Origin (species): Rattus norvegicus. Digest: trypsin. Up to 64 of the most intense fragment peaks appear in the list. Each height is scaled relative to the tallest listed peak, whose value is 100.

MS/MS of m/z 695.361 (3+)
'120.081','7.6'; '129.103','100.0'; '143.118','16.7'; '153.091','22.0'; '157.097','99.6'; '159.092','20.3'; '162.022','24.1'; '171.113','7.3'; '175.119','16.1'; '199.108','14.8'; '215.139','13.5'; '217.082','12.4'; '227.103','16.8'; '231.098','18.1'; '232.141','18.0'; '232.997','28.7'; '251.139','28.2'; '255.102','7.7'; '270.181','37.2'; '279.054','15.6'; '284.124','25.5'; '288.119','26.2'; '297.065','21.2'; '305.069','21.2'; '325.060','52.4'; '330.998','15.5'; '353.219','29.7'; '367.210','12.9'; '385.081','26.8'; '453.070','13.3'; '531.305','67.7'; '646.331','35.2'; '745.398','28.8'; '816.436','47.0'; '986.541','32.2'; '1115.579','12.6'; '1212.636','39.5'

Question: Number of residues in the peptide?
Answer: A total of 19 residues.

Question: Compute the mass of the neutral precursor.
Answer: Neutral mass = 3 × (m/z − 1.00728) = 2083.061 Da.

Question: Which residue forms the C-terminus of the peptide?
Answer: Arginine [R].

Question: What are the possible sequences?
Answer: RITEGVDTPEGLAVDWIGR (fairly high)

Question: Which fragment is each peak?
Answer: y(1)+ at 175.12, y(2)+ at 232.14, y(4)+ at 531.31, y(5)+ at 646.33, y(6)+ at 745.40, y(7)+ at 816.44, y(9)+ at 986.54, y(10)+ at 1115.58, y(11)+ at 1212.64, int. PEG at 284.12, int. TEG at 288.12, imm. W at 159.09

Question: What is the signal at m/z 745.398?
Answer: You are looking at y(6)+ at m/z 745.398, which corresponds to the last 6 residues (VDWIGR), charge 1+.